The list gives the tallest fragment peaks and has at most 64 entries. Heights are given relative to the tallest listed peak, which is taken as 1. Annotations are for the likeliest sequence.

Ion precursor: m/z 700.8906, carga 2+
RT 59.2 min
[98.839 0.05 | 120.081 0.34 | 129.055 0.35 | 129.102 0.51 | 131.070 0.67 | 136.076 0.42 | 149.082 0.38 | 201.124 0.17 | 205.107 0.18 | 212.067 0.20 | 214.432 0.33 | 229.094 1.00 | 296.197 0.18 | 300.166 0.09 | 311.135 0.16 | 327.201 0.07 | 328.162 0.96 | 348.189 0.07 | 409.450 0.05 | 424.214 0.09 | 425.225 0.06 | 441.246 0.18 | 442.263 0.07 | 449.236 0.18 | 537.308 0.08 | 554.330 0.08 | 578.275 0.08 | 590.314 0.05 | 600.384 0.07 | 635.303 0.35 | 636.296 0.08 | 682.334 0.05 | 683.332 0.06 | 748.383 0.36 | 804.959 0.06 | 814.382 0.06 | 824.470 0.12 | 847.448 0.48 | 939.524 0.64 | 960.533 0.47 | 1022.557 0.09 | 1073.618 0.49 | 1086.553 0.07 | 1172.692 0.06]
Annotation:
129.102  y1-H2O
212.067  b2-NH3
229.094  b2
300.166  a3
311.135  b3-NH3
327.201  int NVL
328.162  b3
348.189  y4
424.214  b4-NH3
441.246  b4
449.236  y5
537.308  y11^2+
554.330  b5
578.275  y6
635.303  y7
748.383  y8
847.448  y9
960.533  y10
1073.618  y11
1172.692  y12
Sequence: NNVLIVIGETGSGK 0.99
Precursor error: -0.3 ppm | Cleavages seen: 9 of 13 | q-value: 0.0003 | Protein's organism: Plasmodium falciparum | Order taken from the database: G11-K14

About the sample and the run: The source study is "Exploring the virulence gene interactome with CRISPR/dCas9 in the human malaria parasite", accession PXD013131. Biological source: Plasmodium falciparum 3D7. Recorded for this sample: strain: 3D7. The peptides come from proteins digested with trypsin. Instrument used: Q Exactive HF-X. Fragmentation used: HCD.